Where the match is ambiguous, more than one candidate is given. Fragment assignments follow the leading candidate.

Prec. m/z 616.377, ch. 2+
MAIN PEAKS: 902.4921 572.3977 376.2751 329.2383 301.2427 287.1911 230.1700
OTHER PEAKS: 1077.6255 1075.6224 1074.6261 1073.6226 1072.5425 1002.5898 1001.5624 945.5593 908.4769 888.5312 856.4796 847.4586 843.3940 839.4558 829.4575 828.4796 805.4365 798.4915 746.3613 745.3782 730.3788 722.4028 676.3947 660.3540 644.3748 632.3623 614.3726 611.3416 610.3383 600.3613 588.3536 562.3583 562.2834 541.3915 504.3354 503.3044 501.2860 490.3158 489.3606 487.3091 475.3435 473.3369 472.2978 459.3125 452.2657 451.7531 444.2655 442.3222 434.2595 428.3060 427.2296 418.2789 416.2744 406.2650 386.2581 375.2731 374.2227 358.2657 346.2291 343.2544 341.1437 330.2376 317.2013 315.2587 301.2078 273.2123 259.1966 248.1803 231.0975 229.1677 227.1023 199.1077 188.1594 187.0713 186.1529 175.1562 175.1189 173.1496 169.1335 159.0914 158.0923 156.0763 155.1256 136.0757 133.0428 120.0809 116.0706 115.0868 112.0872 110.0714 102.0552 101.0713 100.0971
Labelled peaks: 376.2751 [y_1 +K(tmt)], 475.3435 [y_2 +V], 572.3977 [y_3 +P], 798.4915 [y_5 +PE], 945.5593 [y_6 +F], 287.1911 [b_1 +(tmt)-G], 434.2595 [b_2 +F], 660.3540 [b_4 +PE], 856.4796 [b_6 +PV], 358.2657 [y_1-H2O], 259.1966 [a_1], 406.2650 [a_2], 632.3623 [a_4], 828.4796 [a_6], 102.0552 [imm E], 120.0809 [imm F], 230.1700 [intact tag]
Assignment: (tmt)-GFPEPVK(tmt) (prob. 0.90)
Elemental formula: C53[13C]8H96N10[15N]2O14
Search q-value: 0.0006
Observed mass: 1230.739 Da
Order not fixed by the main ion series: P3-E4

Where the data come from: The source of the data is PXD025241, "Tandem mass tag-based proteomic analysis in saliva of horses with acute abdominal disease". Sampled organism(s): Equus caballus. Recorded for this sample: material: saliva; mixed conditions: acute abdominal disease and healthy horses with pooled internal standard. The protease here was trypsin. Note that the instrument was Q Exactive Plus.